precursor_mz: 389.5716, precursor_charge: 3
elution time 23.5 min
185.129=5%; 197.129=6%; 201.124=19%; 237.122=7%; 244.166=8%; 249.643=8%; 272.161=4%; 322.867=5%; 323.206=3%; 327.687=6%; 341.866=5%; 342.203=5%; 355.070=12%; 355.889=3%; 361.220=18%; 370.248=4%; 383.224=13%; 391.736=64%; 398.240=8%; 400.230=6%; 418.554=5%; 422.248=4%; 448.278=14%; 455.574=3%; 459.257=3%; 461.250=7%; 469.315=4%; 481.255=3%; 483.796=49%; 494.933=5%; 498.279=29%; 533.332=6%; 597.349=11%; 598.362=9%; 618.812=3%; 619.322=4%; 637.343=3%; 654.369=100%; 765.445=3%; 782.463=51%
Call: TVAIKGVHSVR (high, 99%)
Modified residues: none | Monoisotopic mass: 1165.6931 Da | Error: -0.1 ppm | Explained intensity: 82% | Cleavages seen: 8 of 10 | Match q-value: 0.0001 | Precursor neutral mass: 1165.693 Da | Order not fixed by the main ion series: S9-R11
Peak identities:
185.129=5% internal AI; 197.129=6% unassigned; 201.124=19% b2; 237.122=7% unassigned; 244.166=8% a3; 249.643=8% y4²⁺; 272.161=4% b3; 322.867=5% y9³⁺; 323.206=3% unassigned; 327.687=6% y6²⁺; 341.866=5% unassigned; 342.203=5% unassigned; 355.070=12% unassigned; 355.889=3% y10³⁺; 361.220=18% y3; 370.248=4% internal AIKG; 383.224=13% y7-NH3²⁺; 391.736=64% y7²⁺; 398.240=8% unassigned; 400.230=6% unassigned; 418.554=5% unassigned; 422.248=4% internal KGVH; 448.278=14% y8²⁺; 455.574=3% unassigned; 459.257=3% unassigned; 461.250=7% unassigned; 469.315=4% unassigned; 481.255=3% y4-NH3; 483.796=49% y9²⁺; 494.933=5% unassigned; 498.279=29% y4; 533.332=6% y10²⁺; 597.349=11% y5; 598.362=9% unassigned; 618.812=3% unassigned; 619.322=4% unassigned; 637.343=3% y6-NH3; 654.369=100% y6; 765.445=3% y7-NH3; 782.463=51% y7

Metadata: Species: Homo sapiens. Conditions of this sample: health: colorectal cancer. For digestion, trypsin was used. For these measurements the instrument was Q Exactive and fragmentation was done by HCD.